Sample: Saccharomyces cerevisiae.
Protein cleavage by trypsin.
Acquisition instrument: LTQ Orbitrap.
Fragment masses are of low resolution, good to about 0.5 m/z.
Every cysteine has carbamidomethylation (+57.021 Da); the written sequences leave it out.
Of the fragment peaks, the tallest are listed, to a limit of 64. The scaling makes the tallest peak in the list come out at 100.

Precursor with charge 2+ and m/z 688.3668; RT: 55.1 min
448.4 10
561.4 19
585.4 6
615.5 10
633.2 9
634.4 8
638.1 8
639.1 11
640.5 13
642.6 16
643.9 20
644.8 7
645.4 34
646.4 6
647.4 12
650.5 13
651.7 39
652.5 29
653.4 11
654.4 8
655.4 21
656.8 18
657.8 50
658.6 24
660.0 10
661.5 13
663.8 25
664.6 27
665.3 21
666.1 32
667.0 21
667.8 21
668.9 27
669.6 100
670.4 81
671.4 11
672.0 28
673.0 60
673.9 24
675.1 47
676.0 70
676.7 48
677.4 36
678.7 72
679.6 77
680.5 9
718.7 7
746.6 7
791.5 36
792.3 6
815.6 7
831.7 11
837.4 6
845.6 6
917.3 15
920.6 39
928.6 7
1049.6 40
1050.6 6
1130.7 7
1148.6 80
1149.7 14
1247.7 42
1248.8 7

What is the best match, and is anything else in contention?
KVVEETELMAAR, 0.99

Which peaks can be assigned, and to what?
y10 = 1148.6, precursor-H2O^2+ = 679.6, y11 = 1247.7, y9 = 1049.6, y8 = 920.6, y7 = 791.5, y5 = 561.4, y10 isotope = 1149.7, y4 = 448.4, b8 = 928.6, b7 = 815.6, y11 isotope = 1248.8, b5 = 585.4, y7 isotope = 792.3, y9 isotope = 1050.6

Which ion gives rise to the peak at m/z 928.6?
The peak at m/z 928.6 is the ion b8, which here means the first 8 residues (KVVEETEL), charge 1+.

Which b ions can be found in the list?
b5, b7 and b8.

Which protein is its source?
Small ribosomal subunit protein mS23 (RSM25, P40496), residues 223 to 234.

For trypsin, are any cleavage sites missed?
Uncut after K1; total 1.